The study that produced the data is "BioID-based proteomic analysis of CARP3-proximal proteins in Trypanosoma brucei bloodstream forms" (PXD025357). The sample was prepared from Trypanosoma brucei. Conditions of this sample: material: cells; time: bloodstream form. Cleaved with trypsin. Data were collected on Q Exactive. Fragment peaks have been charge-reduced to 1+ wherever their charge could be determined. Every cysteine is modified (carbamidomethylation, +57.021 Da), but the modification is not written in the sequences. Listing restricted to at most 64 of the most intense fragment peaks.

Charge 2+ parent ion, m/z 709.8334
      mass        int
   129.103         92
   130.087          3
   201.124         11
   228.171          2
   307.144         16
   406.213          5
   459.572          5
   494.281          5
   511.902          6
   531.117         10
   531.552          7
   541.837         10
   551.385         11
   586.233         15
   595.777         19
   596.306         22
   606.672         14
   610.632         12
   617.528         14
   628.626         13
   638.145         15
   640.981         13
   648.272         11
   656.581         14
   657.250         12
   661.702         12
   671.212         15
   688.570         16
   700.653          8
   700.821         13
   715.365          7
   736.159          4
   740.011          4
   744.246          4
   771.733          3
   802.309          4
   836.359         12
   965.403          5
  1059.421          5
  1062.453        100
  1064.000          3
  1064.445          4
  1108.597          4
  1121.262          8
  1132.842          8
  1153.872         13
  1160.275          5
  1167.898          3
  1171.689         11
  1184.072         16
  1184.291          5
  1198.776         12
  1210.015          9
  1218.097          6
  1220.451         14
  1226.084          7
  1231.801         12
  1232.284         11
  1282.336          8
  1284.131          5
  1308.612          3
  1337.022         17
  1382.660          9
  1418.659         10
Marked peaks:
307.144	y2 +CK
406.213	y3 +V
836.359	y8
965.403	y9 +E
1062.453	y10 +P
595.777	y11++ +K
129.103	y1-H2O
130.087	y1-NH3
201.124	a2
1418.659	p
Match: EVKPESGGNDVCK
Estimated probability: 0.99
Modified residues: only the fixed ones; Molecular formula: C57H95N17O23S; Precursor mass error: +1.1 ppm; Bond coverage: 6 of 12; Species: Trypanosoma brucei; Residues whose order the peaks leave open: E1-V2, S6-D10, C12-K13